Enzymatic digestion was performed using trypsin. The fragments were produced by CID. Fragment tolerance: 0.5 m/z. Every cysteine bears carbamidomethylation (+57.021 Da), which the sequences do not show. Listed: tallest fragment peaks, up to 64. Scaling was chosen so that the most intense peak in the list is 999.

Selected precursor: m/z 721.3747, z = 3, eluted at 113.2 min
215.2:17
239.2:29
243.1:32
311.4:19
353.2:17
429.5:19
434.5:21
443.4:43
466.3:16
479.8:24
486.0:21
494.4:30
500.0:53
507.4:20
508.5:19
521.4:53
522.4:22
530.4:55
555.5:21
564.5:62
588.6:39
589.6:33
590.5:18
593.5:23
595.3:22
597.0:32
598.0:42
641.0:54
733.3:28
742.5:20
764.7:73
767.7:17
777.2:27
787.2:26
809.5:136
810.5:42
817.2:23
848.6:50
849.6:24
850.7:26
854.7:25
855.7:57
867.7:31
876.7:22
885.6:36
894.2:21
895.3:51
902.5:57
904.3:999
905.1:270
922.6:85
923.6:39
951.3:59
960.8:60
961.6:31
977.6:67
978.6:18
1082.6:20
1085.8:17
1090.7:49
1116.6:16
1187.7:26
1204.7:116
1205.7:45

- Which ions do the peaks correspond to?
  [(243.1, "b_2+"), (494.4, "y_4+"), (593.5, "y_5+"), (787.2, "y_13++"), (809.5, "y_7+"), (810.5, "y_7+ iso1"), (855.7, "y_14++"), (885.6, "b_15++"), (904.3, "y_15++"), (922.6, "y_8+"), (923.6, "y_8+ iso1"), (960.8, "y_16++")]

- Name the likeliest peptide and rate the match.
  - ELIPHRDDTYLESVTVFK [high, 99%]

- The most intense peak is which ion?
  m/z 904.3 = y_15++; the last 15 residues (PHRDDTYLESVTVFK), charge 2+.